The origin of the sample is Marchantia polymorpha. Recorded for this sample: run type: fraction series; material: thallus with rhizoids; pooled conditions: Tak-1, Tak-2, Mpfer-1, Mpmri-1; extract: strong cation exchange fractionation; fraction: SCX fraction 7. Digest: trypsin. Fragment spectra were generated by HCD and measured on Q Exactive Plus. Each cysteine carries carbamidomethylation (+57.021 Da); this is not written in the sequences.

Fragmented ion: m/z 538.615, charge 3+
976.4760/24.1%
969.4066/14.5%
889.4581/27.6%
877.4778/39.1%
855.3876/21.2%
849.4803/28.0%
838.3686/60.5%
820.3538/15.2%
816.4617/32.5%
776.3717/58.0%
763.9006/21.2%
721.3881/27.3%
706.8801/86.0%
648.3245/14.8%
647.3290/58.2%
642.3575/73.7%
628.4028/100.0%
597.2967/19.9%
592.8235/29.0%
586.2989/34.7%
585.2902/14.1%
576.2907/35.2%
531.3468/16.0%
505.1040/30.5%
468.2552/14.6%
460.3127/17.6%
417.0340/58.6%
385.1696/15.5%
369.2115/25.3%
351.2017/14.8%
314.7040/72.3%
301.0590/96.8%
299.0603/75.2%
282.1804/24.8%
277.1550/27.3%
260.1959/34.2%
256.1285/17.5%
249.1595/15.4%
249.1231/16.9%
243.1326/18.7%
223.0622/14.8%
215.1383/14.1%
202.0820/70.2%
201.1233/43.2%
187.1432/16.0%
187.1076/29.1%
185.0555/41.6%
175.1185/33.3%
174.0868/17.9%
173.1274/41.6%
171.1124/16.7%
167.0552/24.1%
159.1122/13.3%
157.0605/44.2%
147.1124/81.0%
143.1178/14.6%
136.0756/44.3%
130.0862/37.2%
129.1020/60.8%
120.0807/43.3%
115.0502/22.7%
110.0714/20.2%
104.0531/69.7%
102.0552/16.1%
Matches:
#1 SNEVRPN[Deamidated]GMPASLIK, 95%
Monoisotopic mass: 1612.8243 Da | Share of listed intensity explained: 50% | Backbone bonds with an ion: 12 of 14 | Protein: non-specific serine/threonine protein kinase (AXG93_2587s1380, A0A176WSA1) | Position in protein: 403-417 | Measured neutral mass: 1612.823 Da | Order not shown by the fragments: R5-N7
Ions assigned: 628.4028 (y6), 706.8801 (y13++), 147.1124 (y1), 642.3575 (y12++), 314.7040 (y6++), 202.0820 (b2), 104.0531 (imm. M), 129.1020 (y1-H2O), 838.3686 (b8-NH3), 201.1233 (internal SL), 173.1274 (internal SL-CO), 185.0555 (b2-NH3), 130.0862 (y1-NH3), 260.1959 (y2), 816.4617 (y8), 592.8235 (y11++), 369.2115 (internal PASL), 855.3876 (b8), 763.9006 (y14++), 174.0868 (a2), 460.3127 (y4), 256.1285 (internal PAS), 102.0552 (imm. E), 531.3468 (y5), 187.1432 (y3++), 468.2552 (internal VRPN[Deamidated]), 969.4066 (b9-NH3)